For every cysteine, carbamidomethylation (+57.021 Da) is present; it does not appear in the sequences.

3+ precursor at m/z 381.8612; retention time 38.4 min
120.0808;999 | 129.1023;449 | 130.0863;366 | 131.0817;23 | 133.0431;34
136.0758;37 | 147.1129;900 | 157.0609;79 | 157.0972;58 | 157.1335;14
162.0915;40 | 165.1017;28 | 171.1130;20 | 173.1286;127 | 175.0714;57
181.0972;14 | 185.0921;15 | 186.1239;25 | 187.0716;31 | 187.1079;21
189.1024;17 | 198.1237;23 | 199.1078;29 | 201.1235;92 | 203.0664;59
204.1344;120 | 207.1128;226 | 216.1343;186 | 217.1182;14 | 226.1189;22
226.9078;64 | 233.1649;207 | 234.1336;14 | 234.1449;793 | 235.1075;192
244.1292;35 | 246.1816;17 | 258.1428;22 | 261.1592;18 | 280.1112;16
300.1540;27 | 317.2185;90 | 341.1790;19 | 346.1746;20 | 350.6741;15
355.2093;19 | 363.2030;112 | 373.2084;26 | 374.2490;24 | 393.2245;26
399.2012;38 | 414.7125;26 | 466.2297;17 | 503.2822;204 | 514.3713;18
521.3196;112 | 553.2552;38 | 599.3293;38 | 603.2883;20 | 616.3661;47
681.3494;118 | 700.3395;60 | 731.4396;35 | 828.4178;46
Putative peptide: none found
Neutral mass: 1142.562 Da

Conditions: Digestion protease: trypsin. Data were collected with HCD fragmentation on Orbitrap Exploris 480.